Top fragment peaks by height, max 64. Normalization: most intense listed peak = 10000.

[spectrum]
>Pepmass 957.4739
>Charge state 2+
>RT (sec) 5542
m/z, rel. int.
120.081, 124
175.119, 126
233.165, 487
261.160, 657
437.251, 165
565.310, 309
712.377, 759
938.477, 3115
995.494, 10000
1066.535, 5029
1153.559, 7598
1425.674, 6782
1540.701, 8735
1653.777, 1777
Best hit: FLIDGSQSAGPEFQYVR, very strong, 99%
Modified residues: none | Elemental formula: C87H128N22O27 | Precursor error: +0.7 ppm | Intensity explained: 100% | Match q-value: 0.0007 | Organism: Homo sapiens | Precursor neutral mass: 1912.933 Da | Order not shown by the fragments: F1-L2, G5-Q7, P11-E12, Y15-V16
What each peak is: 120.08 imm(F); 175.12 y1+; 233.17 a2+; 261.16 b2+; 437.25 y3+; 565.31 y4+; 712.38 y5+; 938.48 y7+; 995.49 y8+; 1066.54 y9+; 1153.56 y10+; 1425.67 y13+; 1540.70 y14+; 1653.78 y15+

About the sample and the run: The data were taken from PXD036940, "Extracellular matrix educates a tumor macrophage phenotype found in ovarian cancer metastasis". Sample source (organism): Homo sapiens. Sample conditions: clinical group: ovarian cancer metastasis; extract: ECM enrichment, urea solubilization, trypsin digest. The proteins had been digested by trypsin. Source instrument: Q Exactive.